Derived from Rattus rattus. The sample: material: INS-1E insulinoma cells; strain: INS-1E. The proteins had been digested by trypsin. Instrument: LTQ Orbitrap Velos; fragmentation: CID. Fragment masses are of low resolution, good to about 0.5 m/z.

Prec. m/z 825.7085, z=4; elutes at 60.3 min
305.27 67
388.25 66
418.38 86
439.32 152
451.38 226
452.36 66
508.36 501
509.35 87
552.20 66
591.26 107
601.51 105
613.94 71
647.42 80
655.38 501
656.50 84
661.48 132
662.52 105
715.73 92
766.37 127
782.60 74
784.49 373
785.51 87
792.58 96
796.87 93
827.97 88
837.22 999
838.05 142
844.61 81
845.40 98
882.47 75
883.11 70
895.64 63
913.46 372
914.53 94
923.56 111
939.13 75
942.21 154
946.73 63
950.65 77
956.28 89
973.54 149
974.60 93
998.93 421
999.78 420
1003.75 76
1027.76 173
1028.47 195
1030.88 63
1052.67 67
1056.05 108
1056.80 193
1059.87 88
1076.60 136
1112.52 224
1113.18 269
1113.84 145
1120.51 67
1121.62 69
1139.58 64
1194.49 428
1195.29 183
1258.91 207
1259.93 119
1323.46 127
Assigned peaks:
b9++: 837.22
y2: 508.36
y3: 655.38
b15++: 1194.49
b12++: 998.93
y4: 784.49
y5: 913.46
y1: 451.38
b16++: 1258.91
b11++: 942.21
y6: 1076.60
y10++ or y4-H2O: 766.37
b17++: 1323.46
b5: 923.56
b13++: 1056.05
b4-H2O: 792.58
y5 13C: 914.53
y4 13C: 785.51
y2 13C: 509.35
b1: 418.38
y3 13C: 656.50
b3: 647.42
a4: 782.60
b7-H2O: 1121.62
b6: 1052.67
y1 13C: 452.36
b7: 1139.58
y12++: 1030.88
Best candidate: [+304.2054]-IQTYLESTK[+304.2054]PIIDLYEEM[+15.9949]GK[+304.2054]
Confidence in the match: 99%
Formula: C128[13C]21H243N32[15N]3O45S
Monoisotopic mass: 3298.8139 Da
Error: -2.7 ppm
Intensity explained: 57%
Backbone bonds with an ion: 16 of 19
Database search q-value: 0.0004
Neutral mass: 3298.805 Da
Order taken from the database: Q2-T3, Y4-L5, P10-I11